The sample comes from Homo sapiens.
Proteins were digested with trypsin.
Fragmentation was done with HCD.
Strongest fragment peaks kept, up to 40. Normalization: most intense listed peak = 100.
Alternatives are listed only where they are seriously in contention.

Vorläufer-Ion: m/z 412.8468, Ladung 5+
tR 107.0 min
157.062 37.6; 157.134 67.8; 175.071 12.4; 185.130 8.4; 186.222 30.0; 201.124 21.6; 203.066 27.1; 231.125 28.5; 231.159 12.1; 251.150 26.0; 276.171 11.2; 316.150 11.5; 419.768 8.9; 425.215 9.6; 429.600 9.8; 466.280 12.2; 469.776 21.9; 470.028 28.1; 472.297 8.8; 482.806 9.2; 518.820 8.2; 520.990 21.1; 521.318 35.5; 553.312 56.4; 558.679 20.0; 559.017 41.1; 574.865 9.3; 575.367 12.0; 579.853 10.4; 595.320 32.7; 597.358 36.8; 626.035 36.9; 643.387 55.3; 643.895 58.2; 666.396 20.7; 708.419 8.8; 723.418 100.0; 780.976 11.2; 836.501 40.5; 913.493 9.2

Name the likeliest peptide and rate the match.
ALSDLFKHLAKIGLSYRK
Posterior probability: 99%

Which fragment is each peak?
  157.134 a2
  175.071 internal SD-CO
  185.130 b2
  201.124 internal LS
  203.066 internal SD
  251.150 internal HL
  276.171 internal FK
  316.150 internal LSD
  466.280 y3
  482.806 y8++
  520.990 y13+++
  553.312 y4
  558.679 y14+++
  574.865 y10++
  575.367 y10++ 13C
  626.035 y16+++
  643.387 y11++
  643.895 y11++ 13C
  666.396 y5
  723.418 y6
  780.976 y13++
  836.501 y7

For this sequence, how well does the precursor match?
Calculation gives m/z 412.8461, hence an error of +1.6 ppm.

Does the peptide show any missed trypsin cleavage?
3 (after K7, K11 and R17).